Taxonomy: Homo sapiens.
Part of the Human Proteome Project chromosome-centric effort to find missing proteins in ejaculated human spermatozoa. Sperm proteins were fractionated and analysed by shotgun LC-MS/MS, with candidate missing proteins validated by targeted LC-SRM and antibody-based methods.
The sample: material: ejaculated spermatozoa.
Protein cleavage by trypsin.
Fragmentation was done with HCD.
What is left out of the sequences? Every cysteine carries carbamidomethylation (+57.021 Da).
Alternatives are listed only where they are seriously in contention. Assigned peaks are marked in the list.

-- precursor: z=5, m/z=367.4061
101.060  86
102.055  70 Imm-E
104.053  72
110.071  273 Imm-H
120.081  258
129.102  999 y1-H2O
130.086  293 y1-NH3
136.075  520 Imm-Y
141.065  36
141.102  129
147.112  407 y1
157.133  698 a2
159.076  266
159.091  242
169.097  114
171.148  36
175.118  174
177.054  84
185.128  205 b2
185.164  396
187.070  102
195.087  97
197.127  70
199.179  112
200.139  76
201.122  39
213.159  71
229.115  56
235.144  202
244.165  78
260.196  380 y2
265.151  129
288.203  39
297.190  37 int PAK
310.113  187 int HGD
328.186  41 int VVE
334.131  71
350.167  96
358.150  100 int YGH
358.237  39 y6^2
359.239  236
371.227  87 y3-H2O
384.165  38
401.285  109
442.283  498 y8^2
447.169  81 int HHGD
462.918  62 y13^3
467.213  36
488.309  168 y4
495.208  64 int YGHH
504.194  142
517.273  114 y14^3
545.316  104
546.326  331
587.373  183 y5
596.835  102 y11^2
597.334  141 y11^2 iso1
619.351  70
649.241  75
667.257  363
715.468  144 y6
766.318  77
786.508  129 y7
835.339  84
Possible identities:
- ALVYGHHGDPAKVVELK 99%
Chemical formula: C84H133N23O23; Calculated mass: 1831.9945 Da; Precursor mass error: -0.2 ppm; Share of listed intensity explained: 56%; Protein: Enoyl-[acyl-carrier-protein] reductase, mitochondrial (MECR, Q9BV79); Organism: Homo sapiens; Observed mass: 1831.994 Da